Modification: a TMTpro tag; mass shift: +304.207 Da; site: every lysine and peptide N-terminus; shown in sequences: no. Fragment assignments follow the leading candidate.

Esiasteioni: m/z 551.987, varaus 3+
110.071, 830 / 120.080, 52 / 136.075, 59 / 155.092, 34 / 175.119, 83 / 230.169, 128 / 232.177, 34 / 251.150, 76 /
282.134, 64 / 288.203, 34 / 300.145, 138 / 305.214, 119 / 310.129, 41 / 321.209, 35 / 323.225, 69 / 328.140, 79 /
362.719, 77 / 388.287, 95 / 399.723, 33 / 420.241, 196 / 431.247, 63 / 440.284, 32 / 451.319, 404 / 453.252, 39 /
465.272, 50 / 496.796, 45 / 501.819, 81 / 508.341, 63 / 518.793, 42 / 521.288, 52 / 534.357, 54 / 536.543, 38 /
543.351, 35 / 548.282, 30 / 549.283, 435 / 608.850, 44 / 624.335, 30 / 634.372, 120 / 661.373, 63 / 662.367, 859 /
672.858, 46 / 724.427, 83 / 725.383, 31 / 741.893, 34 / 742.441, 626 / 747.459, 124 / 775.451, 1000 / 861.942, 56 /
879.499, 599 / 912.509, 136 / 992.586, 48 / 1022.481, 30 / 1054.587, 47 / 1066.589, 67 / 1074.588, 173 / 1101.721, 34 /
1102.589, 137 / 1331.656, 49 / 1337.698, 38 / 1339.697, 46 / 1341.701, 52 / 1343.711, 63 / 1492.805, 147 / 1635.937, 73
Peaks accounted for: 451.32 = y1, 742.44 = y3, 879.50 = y4, 992.59 = y5, 496.80 = y5(2+), 420.24 = b1, 549.28 = b2, 662.37 = b3, 775.45 = b4, 912.51 = b5, 1102.59 = b6, 534.36 = y2-18, 724.43 = y3-18, 362.72 = y3-18(2+), 431.25 = y4-18(2+), 608.85 = y7-18(2+), 521.29 = a2, 634.37 = a3, 747.46 = a4, 1074.59 = a6, 251.15 = int LH, 300.15 = int HW[Trp->Kynurenin]-28, 328.14 = int HW[Trp->Kynurenin], 110.07 = Imm-H, 305.21 = cleaved tag
Likeliest peptide: DELLHW[Trp->Kynurenin]TK (confidence 90%)
Modified residues: oxidation to kynurenine on W6; Chemical formula: C63[13C]14H122N14[15N]4O21; Monoisotopic mass: 1652.9383 Da; Bonds covered: 7 of 7; Precursor neutral mass: 1652.939 Da; Order taken from the database: none

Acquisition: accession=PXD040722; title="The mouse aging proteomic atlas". The biological source of the sample is Mus musculus. Sample conditions: strain: C57BL/6J; genotype: wild type; mixed in run: ages 6, 15, 24 and 30 months. Digestion of the proteins employed trypsin. Mass spectrometer used: Orbitrap Fusion Lumos.